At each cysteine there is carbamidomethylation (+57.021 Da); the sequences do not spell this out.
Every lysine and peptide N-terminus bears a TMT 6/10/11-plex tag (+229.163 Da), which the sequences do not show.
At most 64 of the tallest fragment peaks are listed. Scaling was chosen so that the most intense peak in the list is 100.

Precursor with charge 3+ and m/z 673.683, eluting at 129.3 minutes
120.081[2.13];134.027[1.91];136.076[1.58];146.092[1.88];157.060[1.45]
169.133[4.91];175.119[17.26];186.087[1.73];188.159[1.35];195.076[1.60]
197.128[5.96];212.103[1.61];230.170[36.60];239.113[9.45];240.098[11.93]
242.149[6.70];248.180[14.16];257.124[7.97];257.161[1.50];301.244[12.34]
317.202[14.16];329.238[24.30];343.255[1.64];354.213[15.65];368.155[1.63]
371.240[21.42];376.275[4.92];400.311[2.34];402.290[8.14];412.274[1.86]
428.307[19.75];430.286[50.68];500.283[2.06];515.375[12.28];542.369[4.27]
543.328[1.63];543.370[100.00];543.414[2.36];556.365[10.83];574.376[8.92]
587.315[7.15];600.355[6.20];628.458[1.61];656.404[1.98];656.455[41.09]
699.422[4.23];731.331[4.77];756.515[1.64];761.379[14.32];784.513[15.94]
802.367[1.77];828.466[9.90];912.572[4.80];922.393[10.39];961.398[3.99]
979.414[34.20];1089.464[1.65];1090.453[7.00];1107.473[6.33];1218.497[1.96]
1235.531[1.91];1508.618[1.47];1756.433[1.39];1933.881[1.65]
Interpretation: SLIIQQQ(+0.98)GCSSSEPVR
Confidence: 0.85
Protein match: Mucin-5AC (MUC5AC, P98088)
Observed mass: 2018.027 Da
Order not shown by the fragments: Q7-C9, P14-V15
Annotated peaks:
- b3, 543.370
- b2, 430.286
- b4, 656.455
- whole tag, 230.170
- y3, 371.240
- y1, 175.119
- b5, 784.513
- y3-NH3, 354.213
- y7, 761.379
- b1, 317.202
- a3, 515.375
- a2, 402.290
- int(QQ), 257.124
- y5, 587.315
- y10-NH3, 1090.453
- int(IQ), 242.149
- y10, 1107.473
- int(PV), 197.128
- int(PV-CO), 169.133
- b6, 912.572
- y9-NH3, 961.398
- y4, 500.283
- y11-NH3, 1218.497
- y11, 1235.531
- b2-H2O, 412.274
- y10-H2O, 1089.464
- a5, 756.515
- a4, 628.458
- y2-NH3, 257.161

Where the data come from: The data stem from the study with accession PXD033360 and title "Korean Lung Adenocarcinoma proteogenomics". This one is from Homo sapiens. The protein sample was treated with trypsin for digestion. Fragmentation was carried out by HCD, with Q Exactive as the instrument.